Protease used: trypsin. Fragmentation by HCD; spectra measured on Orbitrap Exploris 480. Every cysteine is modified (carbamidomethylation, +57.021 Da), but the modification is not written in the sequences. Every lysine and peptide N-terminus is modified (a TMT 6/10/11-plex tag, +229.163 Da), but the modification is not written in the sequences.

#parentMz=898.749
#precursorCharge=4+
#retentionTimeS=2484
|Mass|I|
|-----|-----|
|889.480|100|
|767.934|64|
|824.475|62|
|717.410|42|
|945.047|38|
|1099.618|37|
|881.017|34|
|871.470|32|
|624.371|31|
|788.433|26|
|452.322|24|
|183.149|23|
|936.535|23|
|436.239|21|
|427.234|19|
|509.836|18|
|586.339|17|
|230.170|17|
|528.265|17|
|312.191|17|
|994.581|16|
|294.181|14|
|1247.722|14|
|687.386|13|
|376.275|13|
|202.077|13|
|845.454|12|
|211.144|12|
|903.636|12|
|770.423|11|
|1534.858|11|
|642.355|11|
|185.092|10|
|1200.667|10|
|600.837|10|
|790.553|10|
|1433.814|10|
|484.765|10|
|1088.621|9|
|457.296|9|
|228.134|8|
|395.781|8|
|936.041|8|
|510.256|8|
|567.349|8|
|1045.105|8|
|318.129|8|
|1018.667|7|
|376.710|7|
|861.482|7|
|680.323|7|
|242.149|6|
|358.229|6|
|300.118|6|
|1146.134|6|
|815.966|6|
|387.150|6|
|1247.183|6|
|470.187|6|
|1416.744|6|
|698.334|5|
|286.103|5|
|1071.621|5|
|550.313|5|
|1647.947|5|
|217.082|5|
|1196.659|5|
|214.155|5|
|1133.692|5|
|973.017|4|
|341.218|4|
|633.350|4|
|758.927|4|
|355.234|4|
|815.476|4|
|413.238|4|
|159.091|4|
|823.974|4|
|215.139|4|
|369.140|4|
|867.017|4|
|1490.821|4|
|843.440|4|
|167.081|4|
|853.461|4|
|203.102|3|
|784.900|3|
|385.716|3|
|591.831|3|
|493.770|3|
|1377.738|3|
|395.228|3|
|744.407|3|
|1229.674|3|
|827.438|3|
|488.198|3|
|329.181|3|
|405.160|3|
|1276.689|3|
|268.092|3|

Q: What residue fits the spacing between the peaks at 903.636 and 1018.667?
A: The gap amounts to 115.031; the matching residue is aspartate (D) at residue mass 115.027.

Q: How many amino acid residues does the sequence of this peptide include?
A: 26 residues in total.

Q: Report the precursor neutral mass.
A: (m/z − 1.00728) × 4 = 3590.967 Da.

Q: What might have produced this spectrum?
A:
#1 QVETTTPITTDSTVQLLTWNDDLGKK - 0.99

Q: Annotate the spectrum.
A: 376.275 [y_1], 790.553 [y_3], 395.781 [y_3^2], 903.636 [y_4], 452.322 [y_4^2], 1018.667 [y_5], 509.836 [y_5^2], 1133.692 [y_6], 567.349 [y_6^2], 624.371 [y_7^2], 1433.814 [y_8], 717.410 [y_8^2], 1534.858 [y_9], 767.934 [y_9^2], 1647.947 [y_10], 824.475 [y_10^2], 881.017 [y_11^2], 945.047 [y_12^2], 994.581 [y_13^2], 1045.105 [y_14^2], 1088.621 [y_15^2], 1146.134 [y_16^2], 1196.659 [y_17^2], 1247.183 [y_18^2], 358.229 [b_1], 457.296 [b_2], 586.339 [b_3], 687.386 [b_4], 788.433 [b_5], 889.480 [b_6], 1099.618 [b_8], 1200.667 [b_9], 1416.744 [b_11], 758.927 [y_9-H2O^2], 815.476 [y_10-H2O^2], 815.966 [y_10-NH3^2], 936.041 [y_12-H2O^2], 936.535 [y_12-NH3^2], 770.423 [b_5-H2O], 871.470 [b_6-H2O], 861.482 [a_6], 1071.621 [a_8], 183.149 [PI-CO internal], 185.092 [TT-H2O internal], 203.102 [TT internal], 211.144 [PI internal], 214.155 [QL-CO internal], 215.139 [IT internal], 217.082 [TD internal], 228.134 [VQ internal], 242.149 [QL internal], 294.181 [TPI-H2O internal], 300.118 [TTD-H2O internal], 312.191 [TPI internal], 318.129 [TTD internal], 329.181 [TVQ internal], 341.218 [VQL internal], 355.234 [QLL internal], 405.160 [TTDS internal], 413.238 [TTPI internal], 528.265 [PITTD internal], 159.091 [imm. W], 230.170 [intact tag]